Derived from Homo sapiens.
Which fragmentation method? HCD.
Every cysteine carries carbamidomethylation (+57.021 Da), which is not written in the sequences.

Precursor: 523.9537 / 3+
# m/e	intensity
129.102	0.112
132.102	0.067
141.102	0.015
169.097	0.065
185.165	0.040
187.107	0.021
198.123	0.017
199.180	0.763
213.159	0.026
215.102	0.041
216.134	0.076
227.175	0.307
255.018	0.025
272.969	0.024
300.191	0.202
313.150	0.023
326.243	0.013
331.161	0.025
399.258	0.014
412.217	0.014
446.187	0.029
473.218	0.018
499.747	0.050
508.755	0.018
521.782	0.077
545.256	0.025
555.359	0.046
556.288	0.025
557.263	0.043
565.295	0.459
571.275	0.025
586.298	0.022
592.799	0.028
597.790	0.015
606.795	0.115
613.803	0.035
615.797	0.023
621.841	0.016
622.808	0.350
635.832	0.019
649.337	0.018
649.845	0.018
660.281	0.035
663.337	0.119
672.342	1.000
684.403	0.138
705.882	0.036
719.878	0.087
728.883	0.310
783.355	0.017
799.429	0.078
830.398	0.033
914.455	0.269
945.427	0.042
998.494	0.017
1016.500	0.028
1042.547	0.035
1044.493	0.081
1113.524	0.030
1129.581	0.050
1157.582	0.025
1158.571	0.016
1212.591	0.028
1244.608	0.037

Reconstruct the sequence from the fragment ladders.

The uncharged mass of the precursor at m/z 523.9537 (3+) is 1568.839 Da.

Beginning at water plus a proton (19.018), read the y ions from the C-terminus:
y1 132.102: +113.084 = L/I
y3 300.191: +168.089 = a mass that would fit A + P
y4 399.258: +99.067 = V
y5 555.359: +156.101 = R
y6 684.403: +129.044 = E
y7 799.429: +115.026 = D
y8 914.455: +115.026 = D
y9 1042.547: +128.092 = K
y10 1129.581: +87.034 = S
y11 1244.608: +115.027 = D
Remainder from the last y ion to MH+: 325.24 = a gap, not read here

The b ions, taken from the N-terminus, build up from a proton (1.007):
b2 227.175: +226.168 = a gap consistent with L/I + L/I
b3 326.243: +99.068 = V

These steps get as far as <gap 226.168>VDSKDDERV<gap 168.089>L, leaving the gaps open. Leu and Ile weigh the same, so both are written L.

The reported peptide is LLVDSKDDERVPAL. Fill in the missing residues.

- LL: calculated 226.168, observed 226.168
- PA: calculated 168.090, observed 168.089
The whole peptide comes to 1568.841 Da, against 1568.839 measured.

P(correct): 99%
Peak annotations:
672.342 → y12^2+
199.180 → a2
565.295 → y10^2+
622.808 → y11^2+
728.883 → y13^2+
227.175 → b2
914.455 → y8
300.191 → y3
684.403 → y6
663.337 → y12-H2O^2+
719.878 → b13^2+
799.429 → y7
521.782 → y9^2+
216.134 → int SK
132.102 → y1
169.097 → int PA
1129.581 → y10
555.359 → y5
215.102 → int VD
185.165 → int LV-CO
1244.608 → y11
1042.547 → y9
613.803 → y11-H2O^2+
446.187 → int DSKD
213.159 → int LV
556.288 → y10-H2O^2+
331.161 → int DSK
313.150 → int DSK-H2O
586.298 → b10^2+
187.107 → int VD-CO
635.832 → b11^2+
198.123 → int SK-H2O
141.102 → int PA-CO
399.258 → y4
326.243 → b3